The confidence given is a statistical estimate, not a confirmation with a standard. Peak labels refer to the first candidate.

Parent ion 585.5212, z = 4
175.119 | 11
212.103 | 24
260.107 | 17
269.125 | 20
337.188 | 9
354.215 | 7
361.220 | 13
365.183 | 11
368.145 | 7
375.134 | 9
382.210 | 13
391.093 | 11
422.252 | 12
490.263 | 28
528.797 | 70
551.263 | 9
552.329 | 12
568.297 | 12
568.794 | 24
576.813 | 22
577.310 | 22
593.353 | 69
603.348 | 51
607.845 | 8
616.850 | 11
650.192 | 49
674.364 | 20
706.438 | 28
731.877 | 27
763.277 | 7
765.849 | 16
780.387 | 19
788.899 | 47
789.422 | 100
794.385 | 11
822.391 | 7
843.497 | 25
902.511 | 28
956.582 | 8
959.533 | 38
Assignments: 175.119 -> y1 +R | 593.353 -> y5 | 706.438 -> y6 +L | 843.497 -> y7 +H | 422.252 -> y7(2+) | 956.582 -> y8 +L | 552.329 -> y9(2+) +F | 616.850 -> y10(2+) +E | 674.364 -> y11(2+) +D | 731.877 -> y12(2+) +D | 788.899 -> y13(2+) +N | 260.107 -> b2 +MQ | 375.134 -> b3 +D | 650.192 -> b5 +C[Carbamidomethyl]D | 763.277 -> b6 +I | 607.845 -> y10-H2O(2+) | 780.387 -> y13-NH3(2+) | 391.093 -> internal DC[Carbamidomethyl]D
Sequences that fit: {"MQDC[Carbamidomethyl]DINDDEFLHLPAHLR": 0.99}
Elemental formula: C99H151N29O33S2
Monoisotopic mass: 2338.0471 Da
Mass error: +3.7 ppm
Bonds covered: 13 of 18
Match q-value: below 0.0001
Probable co-eluting peptide: NPGLWLESVR (2+), giving 212.103 -> b2 | 269.125 -> b3 | 361.220 -> y3 | 382.210 -> b4 | 490.263 -> y4 | 603.348 -> y5 | 789.422 -> y6 | 902.511 -> y7 | 959.533 -> y8

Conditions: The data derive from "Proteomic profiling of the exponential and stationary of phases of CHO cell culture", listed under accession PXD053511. Source species: Cricetulus griseus. Cells treated briefly with cycloheximide, pelleted, RIPA lysis with sonication, semi-automated SP3 tryptic digestion; nano-LC C18 (50 cm PepMap) 140 min gradient, Orbitrap Eclipse positive-mode DDA with HCD, Orbitrap MS2. The sample: strain: CHO-K1GS (non-antibody producing); material: cell pellet; medium: CD FortiCHO with 4 mM L-glutamine; treatment: cycloheximide before harvest; dose: 100 µg/ml for 5 min; time: 96 h (exponential phase). Peptides were generated by digestion with trypsin. Acquisition details: instrument Orbitrap Eclipse, fragmentation HCD.